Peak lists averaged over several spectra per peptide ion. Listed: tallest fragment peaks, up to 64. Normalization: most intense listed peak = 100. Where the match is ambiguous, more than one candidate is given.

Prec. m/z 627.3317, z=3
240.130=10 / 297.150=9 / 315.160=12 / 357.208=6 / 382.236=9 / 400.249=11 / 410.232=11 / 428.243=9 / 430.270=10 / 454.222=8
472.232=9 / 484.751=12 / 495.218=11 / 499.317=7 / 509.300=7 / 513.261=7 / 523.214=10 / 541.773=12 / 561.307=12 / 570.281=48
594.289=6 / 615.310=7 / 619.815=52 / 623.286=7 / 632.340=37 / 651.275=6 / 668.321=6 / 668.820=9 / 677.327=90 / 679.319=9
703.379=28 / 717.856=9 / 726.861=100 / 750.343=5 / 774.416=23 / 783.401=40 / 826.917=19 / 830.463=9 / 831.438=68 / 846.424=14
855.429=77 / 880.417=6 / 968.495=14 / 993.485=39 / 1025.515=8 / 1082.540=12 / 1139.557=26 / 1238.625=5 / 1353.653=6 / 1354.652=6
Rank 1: GLGSLVDVGGGHGAAAMAIAR
Reliability: 0.99
PTMs: none
Formula: C79H134N26O25S
Monoisotopic mass: 1878.9734 Da
Matched intensity: 76%
Residues the ladder does not order: G1-G3, A18-R21
Ions assigned: y16(2+) (726.861); y15(2+) (677.327); y9 (831.438); y14(2+) (619.815); y13(2+) (570.281); y17(2+) (783.401); y6 (632.340); y7 (703.379); y13 (1139.557); y8 (774.416); y18(2+) (826.917); y10 (968.495); y19-18(2+) (846.424); b4 (315.160); y10(2+) (484.751); y5 (561.307); y12 (1082.540); y12(2+) (541.773); a5 (400.249); b5-18 (410.232); y4 (430.270); b4-18 (297.150); y16-18(2+) (717.856); b5 (428.243); y15-17(2+) (668.820); y11 (1025.515); y11(2+) (513.261); b6-18 (509.300); y15-18(2+) (668.321); y15 13C (1354.652); internal-GSLV (357.208); y15 (1353.653); y14 (1238.625)

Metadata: The sample under study is from Zea mays. These are CID spectra.